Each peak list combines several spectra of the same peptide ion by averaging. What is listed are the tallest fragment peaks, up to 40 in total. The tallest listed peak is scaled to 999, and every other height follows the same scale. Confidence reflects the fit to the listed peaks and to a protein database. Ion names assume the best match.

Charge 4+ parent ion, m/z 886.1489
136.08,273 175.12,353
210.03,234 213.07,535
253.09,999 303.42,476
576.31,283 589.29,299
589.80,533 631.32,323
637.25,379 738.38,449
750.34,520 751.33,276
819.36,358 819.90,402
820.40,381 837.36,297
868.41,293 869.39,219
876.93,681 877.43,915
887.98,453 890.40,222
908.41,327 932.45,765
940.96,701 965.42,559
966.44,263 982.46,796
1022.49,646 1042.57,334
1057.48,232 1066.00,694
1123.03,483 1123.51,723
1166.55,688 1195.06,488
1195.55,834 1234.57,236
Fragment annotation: y1 +R at 175.12, y5 at 576.31, y11(2+) at 631.32, y13(2+) +DV at 738.38, y14(2+) +Y at 819.90, y15(2+) +N(deam) at 877.43, b2 +DH at 253.09, b6 at 637.25, b7 +I at 750.34, b8 +S at 837.36, b9 +A at 908.41, b10 +G at 965.42, y15-H2O(2+) at 868.41, y16-H2O(2+) at 932.45, y18-H2O(2+) at 1057.48, b8-H2O at 819.36, b9-H2O at 890.40, Imm-Y at 136.08, y14(2+) isotope at 820.40
Assignment: DHPGTEISAGWGSN(deam)SYQN(deam)YDVSTQQQLGDKTR
Reliability: 0.90
Modified residues: deamidation on N14 and deamidation on N18; Explained intensity: 44%; Backbone bonds with an ion: 12 of 31; Order not shown by the fragments: D1-H2, P3-E6, W11-Q17, D20-V21, S22-L27, G28-T31

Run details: The analysed material came from Escherichia coli. Note that fragmentation was by HCD.